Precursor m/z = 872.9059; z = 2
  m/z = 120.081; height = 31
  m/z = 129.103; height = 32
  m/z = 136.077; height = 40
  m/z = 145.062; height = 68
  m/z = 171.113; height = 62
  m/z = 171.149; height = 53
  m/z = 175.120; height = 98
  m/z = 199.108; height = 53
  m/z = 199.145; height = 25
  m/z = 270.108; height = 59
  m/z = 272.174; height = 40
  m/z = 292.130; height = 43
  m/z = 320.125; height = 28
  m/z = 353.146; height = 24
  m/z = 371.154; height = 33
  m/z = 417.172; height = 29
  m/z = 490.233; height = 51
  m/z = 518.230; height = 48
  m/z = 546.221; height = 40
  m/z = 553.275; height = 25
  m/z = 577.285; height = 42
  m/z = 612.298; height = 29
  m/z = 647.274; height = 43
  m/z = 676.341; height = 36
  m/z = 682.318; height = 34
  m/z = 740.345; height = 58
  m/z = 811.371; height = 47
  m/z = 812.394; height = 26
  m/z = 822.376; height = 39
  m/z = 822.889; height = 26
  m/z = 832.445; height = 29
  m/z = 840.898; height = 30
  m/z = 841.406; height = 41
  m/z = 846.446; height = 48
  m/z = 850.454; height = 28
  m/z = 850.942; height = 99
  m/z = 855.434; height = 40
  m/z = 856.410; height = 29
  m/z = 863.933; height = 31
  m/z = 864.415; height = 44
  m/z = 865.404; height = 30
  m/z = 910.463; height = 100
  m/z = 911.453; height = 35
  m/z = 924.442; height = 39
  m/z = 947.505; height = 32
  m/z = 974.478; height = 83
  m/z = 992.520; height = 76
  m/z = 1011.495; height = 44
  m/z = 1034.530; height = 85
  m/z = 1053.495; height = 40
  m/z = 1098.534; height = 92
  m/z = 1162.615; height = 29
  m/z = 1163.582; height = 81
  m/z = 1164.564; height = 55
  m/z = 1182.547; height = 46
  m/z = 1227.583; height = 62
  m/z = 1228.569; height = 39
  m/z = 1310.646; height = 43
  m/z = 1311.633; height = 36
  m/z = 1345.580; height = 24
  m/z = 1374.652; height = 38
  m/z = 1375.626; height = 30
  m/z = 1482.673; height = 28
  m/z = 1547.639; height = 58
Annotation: 175.120 y(1); 272.174 y(2); 577.285 y(5); 740.345 y(6); 910.463 y(8); 1011.495 y(9); 1098.534 y(10); 1227.583 y(11); 1374.652 y(12); 822.376 y(14)++; 199.108 b(2); 371.154 b(3); 518.230 b(4); 647.274 b(5); 947.505 y(9)-CH4SO; 1034.530 y(10)-CH4SO; 1163.582 y(11)-CH4SO; 1310.646 y(12)-CH4SO; 353.146 b(3)-H2O; 171.113 a(2); 490.233 a(4); 546.221 int(PD[+57.0215]FE); 120.081 imm F; 136.077 imm Y
Best match: TPD[+57.0215]FESTGLYSAM[+15.9949]PR
Confidence: uncertain, 50%
Alternatives: [+57.0215]-TPDFESTGLYSAM[+15.9949]PR - uncertain, 40%
Protein: Glycine amidinotransferase, mitochondrial (GATM, P50440); Taxon: Homo sapiens

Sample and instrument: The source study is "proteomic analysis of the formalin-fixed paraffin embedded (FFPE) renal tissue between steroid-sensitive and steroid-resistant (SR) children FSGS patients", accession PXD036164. The material is from Homo sapiens. Conditions of this sample: material: kidney biopsy, formalin-fixed paraffin-embedded; clinical group: focal segmental glomerulosclerosis (children). Proteolysis was carried out with trypsin. The measurements used Q Exactive HF as the mass spectrometer and HCD for fragmentation.